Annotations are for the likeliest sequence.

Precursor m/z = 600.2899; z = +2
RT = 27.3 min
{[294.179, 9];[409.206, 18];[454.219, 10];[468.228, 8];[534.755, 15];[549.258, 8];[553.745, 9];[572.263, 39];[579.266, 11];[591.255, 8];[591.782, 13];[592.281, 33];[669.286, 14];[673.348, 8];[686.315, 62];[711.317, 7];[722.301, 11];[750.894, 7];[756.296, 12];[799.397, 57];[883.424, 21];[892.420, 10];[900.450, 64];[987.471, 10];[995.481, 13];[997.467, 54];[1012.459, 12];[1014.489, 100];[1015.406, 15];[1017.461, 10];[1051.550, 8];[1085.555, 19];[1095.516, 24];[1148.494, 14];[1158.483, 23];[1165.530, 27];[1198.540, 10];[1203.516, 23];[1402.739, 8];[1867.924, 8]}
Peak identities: [(294.179, "y2"), (409.206, "y3"), (572.263, "y4"), (686.315, "y5"), (799.397, "y6"), (900.450, "y7"), (1014.489, "y8"), (669.286, "y5-NH3"), (883.424, "y7-NH3"), (997.467, "y8-NH3"), (534.755, "y9-NH3++"), (591.782, "precursor-NH3++")]
Rank 1: NANTLNYDFK
P(correct): 99%
Could also be: none found
Molecular formula: C53H78N14O18; Calculated mass: 1198.5619 Da; Matched intensity: 56%; Cleavages seen: 7 of 9; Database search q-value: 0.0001; Order not shown by the fragments: N1-A2, F9-K10

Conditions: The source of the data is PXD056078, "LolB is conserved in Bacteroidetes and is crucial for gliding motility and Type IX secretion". Sample organism: Flavobacterium johnsoniae. The protease used was trypsin. Mass spectrometer used: timsTOF Pro.